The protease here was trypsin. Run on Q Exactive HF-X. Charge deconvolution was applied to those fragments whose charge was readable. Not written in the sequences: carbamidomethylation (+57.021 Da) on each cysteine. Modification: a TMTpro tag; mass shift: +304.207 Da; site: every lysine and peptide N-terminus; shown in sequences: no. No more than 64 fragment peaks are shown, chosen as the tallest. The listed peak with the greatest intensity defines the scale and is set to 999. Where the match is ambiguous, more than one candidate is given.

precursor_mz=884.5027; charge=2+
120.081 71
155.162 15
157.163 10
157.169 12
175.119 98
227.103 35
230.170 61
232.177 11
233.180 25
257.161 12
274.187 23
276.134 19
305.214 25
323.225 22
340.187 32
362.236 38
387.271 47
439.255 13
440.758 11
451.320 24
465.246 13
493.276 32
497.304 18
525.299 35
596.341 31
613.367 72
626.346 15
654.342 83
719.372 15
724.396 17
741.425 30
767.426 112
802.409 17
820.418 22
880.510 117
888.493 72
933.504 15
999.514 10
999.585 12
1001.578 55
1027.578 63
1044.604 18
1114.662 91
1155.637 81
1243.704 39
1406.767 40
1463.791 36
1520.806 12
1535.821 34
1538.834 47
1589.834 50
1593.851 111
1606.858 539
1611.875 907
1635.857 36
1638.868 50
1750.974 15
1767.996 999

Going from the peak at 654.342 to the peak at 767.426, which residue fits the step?
The gap is 113.084, which matches leucine or isoleucine (L/I), residue mass 113.084.

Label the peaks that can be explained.
imm F at 120.081, y1 at 175.119, y2-NH3 at 257.161, y2 at 274.187, tag ion at 305.214, internal-PEI at 340.187, b1 at 362.236, y3 at 387.271, internal-PEIV at 439.255, a2 at 497.304, b2 at 525.299, y5-NH3 at 596.341, y5 at 613.367, a3 at 626.346, b3 at 654.342, y6-NH3 at 724.396, y6 at 741.425, b4 at 767.426, b5 at 880.510, y7 at 888.493, a6 at 999.585, y8 at 1001.578, b6 at 1027.578, y9 at 1114.662, b7 at 1155.637, y10 at 1243.704, y11 at 1406.767, parent at 1767.996

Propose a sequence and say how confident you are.
GYELLFQPEIVR
Match confidence: 0.99